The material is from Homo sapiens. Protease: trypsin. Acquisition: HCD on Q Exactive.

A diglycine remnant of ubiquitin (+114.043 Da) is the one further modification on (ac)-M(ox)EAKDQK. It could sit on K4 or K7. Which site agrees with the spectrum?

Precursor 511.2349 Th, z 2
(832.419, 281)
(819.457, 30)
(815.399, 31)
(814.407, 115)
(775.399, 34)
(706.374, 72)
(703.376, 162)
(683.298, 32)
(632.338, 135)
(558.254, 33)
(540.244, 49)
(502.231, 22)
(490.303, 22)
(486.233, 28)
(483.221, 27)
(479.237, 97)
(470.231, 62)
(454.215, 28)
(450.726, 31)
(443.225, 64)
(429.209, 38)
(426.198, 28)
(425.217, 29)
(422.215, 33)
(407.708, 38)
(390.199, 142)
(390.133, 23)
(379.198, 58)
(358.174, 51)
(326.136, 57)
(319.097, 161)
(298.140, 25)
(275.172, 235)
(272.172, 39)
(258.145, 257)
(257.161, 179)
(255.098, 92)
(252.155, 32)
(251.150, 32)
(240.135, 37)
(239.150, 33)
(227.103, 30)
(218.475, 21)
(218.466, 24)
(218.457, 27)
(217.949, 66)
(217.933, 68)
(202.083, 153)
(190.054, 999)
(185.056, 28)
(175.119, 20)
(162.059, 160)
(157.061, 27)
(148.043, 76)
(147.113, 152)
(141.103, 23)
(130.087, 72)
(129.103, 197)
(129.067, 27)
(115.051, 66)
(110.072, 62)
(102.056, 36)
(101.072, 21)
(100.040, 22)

It sits on K4: (ac)-M(ox)EAK(gg)DQK. y1 at 147.113, y2 at 275.172 and y3 at 390.199: consistent with K4, not with K7.

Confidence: 99%
Annotation: 190.054: b1, 832.419: y6, 258.145: y2-NH3, 275.172: y2, 129.103: y1-H2O, 257.161: y2-H2O, 703.376: y5, 319.097: b2, 162.059: a1, 147.113: y1, 390.199: y3, 632.338: y4, 814.407: y6-H2O, 479.237: p-CH4SO^2+, 255.098: b2-CH4SO, 130.087: y1-NH3, 443.225: internal EAK(gg), 326.136: b3-CH4SO, 358.174: internal K(gg)D, 407.708: y6-H2O^2+, 429.209: internal AK(gg)D, 102.056: immonium E, 558.254: internal EAK(gg)D, 683.298: b5-CH4SO, 815.399: y6-NH3, 425.217: internal EAK(gg)-H2O, 486.233: internal K(gg)DQ, 390.133: b3, 502.231: p-H2O^2+, 101.072: immonium Q